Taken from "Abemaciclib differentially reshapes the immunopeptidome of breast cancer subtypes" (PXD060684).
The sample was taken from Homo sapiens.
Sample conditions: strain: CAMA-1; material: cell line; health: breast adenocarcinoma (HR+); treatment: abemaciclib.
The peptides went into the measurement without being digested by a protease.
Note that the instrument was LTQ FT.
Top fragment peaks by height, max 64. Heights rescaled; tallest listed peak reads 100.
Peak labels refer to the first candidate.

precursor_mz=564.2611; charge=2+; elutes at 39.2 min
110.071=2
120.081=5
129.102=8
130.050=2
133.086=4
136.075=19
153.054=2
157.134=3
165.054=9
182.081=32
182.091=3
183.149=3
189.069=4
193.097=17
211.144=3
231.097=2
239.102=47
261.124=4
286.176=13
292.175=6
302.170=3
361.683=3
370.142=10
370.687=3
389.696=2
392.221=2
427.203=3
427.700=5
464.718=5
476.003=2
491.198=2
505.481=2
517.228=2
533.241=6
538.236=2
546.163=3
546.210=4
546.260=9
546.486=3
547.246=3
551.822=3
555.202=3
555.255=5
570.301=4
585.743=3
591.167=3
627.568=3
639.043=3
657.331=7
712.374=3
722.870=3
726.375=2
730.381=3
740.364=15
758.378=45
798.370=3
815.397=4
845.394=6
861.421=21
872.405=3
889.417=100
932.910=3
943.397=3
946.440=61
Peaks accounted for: y1 182.081, y2 239.102, y3 370.142, y8 943.397, b5 570.301, b6 657.331, b7 758.378, b8 889.417, b9 946.440, b7-H2O 740.364, b7-H2O^2 370.687, b9-H2O^2 464.718, a2 157.134, a7 730.381, a8 861.421, precursor-H2O^2 555.255, int(MG) 189.069, imm(Y) 136.075
Candidate sequences:
* ALRDNSTMGY	secure, 99%
Elemental formula: C46H74N14O17S; Calculated monoisotopic mass: 1126.5077 Da; Intensity explained: 68%